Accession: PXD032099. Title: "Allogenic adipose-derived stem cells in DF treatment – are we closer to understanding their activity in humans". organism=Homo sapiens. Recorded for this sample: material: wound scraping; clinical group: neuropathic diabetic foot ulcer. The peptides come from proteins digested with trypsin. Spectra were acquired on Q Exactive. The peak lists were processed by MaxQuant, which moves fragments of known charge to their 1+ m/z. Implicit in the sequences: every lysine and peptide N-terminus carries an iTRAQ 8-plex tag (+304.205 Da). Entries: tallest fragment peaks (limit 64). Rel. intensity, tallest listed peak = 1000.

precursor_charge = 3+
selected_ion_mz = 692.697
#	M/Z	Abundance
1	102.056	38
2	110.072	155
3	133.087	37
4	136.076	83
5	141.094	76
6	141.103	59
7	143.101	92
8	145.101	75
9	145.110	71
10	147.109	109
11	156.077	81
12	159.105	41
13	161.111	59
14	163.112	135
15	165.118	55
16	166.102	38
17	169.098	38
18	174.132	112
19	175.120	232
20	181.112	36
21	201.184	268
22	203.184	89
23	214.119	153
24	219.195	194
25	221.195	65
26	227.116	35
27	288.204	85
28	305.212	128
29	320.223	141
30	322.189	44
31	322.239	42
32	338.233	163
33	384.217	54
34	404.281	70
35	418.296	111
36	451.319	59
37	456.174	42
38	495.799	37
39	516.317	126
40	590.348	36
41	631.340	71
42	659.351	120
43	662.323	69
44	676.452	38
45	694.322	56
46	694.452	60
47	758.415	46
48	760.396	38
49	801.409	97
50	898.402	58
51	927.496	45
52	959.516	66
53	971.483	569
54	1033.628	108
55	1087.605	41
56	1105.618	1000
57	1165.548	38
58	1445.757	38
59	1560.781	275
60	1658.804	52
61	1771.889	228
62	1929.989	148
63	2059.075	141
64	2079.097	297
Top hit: IIRSSEDPNEDIVER (confidence 99%)
Elemental formula: C80[13C]7H146N25[15N]O32 | Calculated monoisotopic mass: 2075.0802 Da | Share of listed intensity explained: 38% | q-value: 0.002 | Species: Homo sapiens | Measured neutral mass: 2075.069 Da | Residues the ladder does not order: I2-E6, P8-E10, I12-E14
Marked peaks:
175.12,y1+ +R
516.32,y4+ +IVE
631.34,y5+ +D
971.48,y8+ +PNE
1658.80,y14+
418.30,b1+ +I
495.80,b6++
1105.62,b7+ +D
1445.76,b10+ +PNE
1560.78,b11+ +D
1087.61,b7-H2O+
456.17,internal-EDPN
102.06,imm. E
305.21,tag ion